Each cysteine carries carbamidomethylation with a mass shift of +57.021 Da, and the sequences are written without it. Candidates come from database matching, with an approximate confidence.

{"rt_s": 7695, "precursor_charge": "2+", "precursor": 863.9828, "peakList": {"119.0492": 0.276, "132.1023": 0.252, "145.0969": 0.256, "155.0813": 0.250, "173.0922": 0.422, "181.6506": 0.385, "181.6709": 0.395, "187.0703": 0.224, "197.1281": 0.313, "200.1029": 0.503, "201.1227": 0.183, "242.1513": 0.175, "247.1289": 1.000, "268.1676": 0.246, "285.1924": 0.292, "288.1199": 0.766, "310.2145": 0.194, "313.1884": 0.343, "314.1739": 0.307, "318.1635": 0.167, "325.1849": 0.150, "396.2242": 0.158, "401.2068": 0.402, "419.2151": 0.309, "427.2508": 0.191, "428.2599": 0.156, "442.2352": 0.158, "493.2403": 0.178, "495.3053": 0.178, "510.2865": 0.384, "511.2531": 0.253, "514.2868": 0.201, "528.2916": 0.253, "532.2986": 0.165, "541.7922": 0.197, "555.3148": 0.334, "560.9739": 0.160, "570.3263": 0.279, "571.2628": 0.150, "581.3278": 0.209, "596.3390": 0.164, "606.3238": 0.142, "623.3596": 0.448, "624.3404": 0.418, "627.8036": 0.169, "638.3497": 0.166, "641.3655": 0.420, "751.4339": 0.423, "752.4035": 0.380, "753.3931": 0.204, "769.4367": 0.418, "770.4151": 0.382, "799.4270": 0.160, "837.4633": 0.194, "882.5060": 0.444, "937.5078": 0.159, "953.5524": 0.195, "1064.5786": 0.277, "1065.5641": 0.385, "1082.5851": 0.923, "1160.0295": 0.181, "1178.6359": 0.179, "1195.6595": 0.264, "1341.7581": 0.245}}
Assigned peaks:
m/z 132.1023: y1
m/z 145.0969: internal TA-CO
m/z 155.0813: internal TA-H2O
m/z 173.0922: internal TA
m/z 187.0703: internal AD
m/z 200.1029: b3
m/z 242.1513: internal IQ
m/z 247.1289: y2
m/z 285.1924: a4
m/z 288.1199: internal TAD
m/z 313.1884: b4
m/z 314.1739: internal IAE
m/z 318.1635: y3
m/z 401.2068: y4-H2O
m/z 419.2151: y4
m/z 511.2531: b6-NH3
m/z 514.2868: y5-H2O
m/z 532.2986: y5
m/z 623.3596: b7-H2O
m/z 624.3404: b7-NH3
m/z 641.3655: b7
m/z 752.4035: b8-NH3
m/z 882.5060: b9
m/z 953.5524: b10
m/z 1064.5786: b11-H2O
m/z 1065.5641: b11-NH3
m/z 1082.5851: b11
m/z 1178.6359: b12-NH3
m/z 1195.6595: b12
Call: GAALNTIQIAELLTADL
Est. probability: 98%
Calculated mass: 1725.9513 Da; Share of listed intensity explained: 57%; From protein: Aspartate-semialdehyde dehydrogenase (asd, P9WNX5); Location: 329-345; Observed mass: 1725.951 Da; Order not fixed by the main ion series: G1-A3, N5-I7, Q8-I9

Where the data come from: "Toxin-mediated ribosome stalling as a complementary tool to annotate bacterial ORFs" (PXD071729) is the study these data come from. The sample was sourced from Mycobacterium tuberculosis H37Rv. The enzyme used for digestion was trypsin. The mass spectrometer was Orbitrap Eclipse.